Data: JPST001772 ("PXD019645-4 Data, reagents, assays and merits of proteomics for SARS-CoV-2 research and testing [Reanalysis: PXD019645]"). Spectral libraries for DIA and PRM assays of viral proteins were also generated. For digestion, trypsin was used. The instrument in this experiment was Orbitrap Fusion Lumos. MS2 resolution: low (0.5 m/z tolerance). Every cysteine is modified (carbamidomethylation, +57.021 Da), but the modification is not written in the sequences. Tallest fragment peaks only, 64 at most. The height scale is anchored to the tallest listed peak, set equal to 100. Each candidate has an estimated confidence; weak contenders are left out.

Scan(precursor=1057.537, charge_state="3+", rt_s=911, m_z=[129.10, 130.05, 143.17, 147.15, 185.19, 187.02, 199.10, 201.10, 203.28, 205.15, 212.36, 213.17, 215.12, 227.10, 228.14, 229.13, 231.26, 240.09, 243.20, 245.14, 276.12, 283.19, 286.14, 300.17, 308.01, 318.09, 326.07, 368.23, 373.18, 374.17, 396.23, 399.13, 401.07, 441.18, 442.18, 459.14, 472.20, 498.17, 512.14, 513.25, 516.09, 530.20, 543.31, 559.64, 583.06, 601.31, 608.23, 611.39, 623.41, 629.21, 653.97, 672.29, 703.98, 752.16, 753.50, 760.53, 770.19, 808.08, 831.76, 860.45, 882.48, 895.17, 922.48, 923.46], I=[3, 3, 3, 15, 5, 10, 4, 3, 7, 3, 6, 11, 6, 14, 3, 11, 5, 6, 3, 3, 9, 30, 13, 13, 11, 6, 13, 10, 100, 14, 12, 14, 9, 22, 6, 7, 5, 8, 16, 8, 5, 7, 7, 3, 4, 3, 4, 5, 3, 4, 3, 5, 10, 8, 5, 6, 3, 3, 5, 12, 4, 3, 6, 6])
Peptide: ETIDAVPNAIPGRTDIELEIYGMEGIPEK
Assignment confidence: fairly confident
Other candidates: none close
PTMs: none | Chemical formula: C139H224N34O48S | Backbone bonds with an ion: 8 of 28
Assigned peaks:
- y3, 373.18
- b4-H2O, 441.18
- b5-H2O or y9(2+), 512.14
- y1, 147.15
- y3 isotope, 374.17
- b3-H2O, 326.07
- y8, 860.45
- b2-H2O, 213.17
- y3(2+), 187.02
- y2, 276.12
- y5, 543.31
- b4, 459.14
- b5, 530.20
- b4-H2O isotope, 442.18
- y6, 672.29
- b6-H2O, 611.39
- y1-NH3, 130.05
- y1-H2O, 129.10